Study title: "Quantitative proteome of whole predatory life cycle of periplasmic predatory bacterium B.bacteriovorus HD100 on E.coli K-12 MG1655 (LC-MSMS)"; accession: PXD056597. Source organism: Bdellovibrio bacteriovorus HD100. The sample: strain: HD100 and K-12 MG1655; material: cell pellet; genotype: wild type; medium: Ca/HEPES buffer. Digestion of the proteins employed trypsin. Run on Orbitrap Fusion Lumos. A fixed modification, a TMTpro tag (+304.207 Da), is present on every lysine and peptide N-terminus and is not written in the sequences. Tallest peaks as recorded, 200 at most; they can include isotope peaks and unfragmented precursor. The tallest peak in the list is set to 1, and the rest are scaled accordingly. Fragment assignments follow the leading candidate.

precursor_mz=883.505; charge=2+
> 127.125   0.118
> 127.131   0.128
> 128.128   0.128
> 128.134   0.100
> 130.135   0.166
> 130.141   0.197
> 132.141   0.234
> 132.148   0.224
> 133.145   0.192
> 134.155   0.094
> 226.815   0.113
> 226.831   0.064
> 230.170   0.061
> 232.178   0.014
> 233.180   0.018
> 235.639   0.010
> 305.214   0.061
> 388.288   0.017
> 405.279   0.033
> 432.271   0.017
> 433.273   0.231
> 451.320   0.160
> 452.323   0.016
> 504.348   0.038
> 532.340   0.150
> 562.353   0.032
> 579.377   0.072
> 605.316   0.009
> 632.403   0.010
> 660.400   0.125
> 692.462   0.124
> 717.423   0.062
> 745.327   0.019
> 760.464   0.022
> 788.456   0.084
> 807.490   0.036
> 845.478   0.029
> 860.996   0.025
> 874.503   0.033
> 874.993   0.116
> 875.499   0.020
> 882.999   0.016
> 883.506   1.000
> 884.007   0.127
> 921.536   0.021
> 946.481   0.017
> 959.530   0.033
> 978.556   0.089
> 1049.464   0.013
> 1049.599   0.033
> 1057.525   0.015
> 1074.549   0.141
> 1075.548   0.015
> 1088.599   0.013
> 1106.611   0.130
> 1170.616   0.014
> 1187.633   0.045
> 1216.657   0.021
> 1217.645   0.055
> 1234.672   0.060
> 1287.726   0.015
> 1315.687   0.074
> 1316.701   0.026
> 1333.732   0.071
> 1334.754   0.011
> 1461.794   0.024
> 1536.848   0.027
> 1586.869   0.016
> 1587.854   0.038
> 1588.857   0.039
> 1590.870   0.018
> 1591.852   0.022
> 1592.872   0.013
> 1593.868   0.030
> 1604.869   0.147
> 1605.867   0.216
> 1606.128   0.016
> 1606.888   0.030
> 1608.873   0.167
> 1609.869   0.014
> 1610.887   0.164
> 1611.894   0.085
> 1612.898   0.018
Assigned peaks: 451.320 -> y1, 579.377 -> y2, 692.462 -> y3, 807.490 -> y4, 921.536 -> y5, 978.556 -> y6, 1049.599 -> y7, 1106.611 -> y8, 1234.672 -> y9, 1333.732 -> y10, 433.273 -> b1, 532.340 -> b2, 660.400 -> b3, 717.423 -> b4, 788.456 -> b5, 845.478 -> b6, 959.530 -> b7, 1074.549 -> b8, 1187.633 -> b9, 1315.687 -> b10, 562.353 -> y2-NH3, 1088.599 -> y8-H2O, 1216.657 -> y9-H2O, 1217.645 -> y9-NH3, 1057.525 -> b8-NH3, 1170.616 -> b9-NH3, 405.279 -> a1, 504.348 -> a2, 632.403 -> a3, 760.464 -> a5, 874.503 -> precursor-H2O++, 874.993 -> precursor-NH3++, 883.506 -> precursor++, 305.214 -> whole tag, 127.125 -> reporter ion, 127.131 -> reporter ion, 128.128 -> reporter ion, 128.134 -> reporter ion, 130.135 -> reporter ion, 130.141 -> reporter ion, 132.141 -> reporter ion, 132.148 -> reporter ion, 133.145 -> reporter ion, 134.155 -> reporter ion, 452.323 -> y1 isotope, 875.499 -> precursor-NH3++ isotope, 884.007 -> precursor++ isotope, 1075.548 -> b8 isotope, 1316.701 -> b10 isotope
Ranked matches:
- QVQGAGNDLQK - 99%
Mods: only the fixed ones; Formula: C63[13C]14H130N18[15N]4O24; Monoisotopic mass: 1764.9979 Da; Explained intensity: 77%; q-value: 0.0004; Protein: TIGR03545 family protein (Bd2946, Q6MJ40); Residues: 264-274; Precursor neutral mass: 1764.995 Da; Residues whose order the peaks leave open: none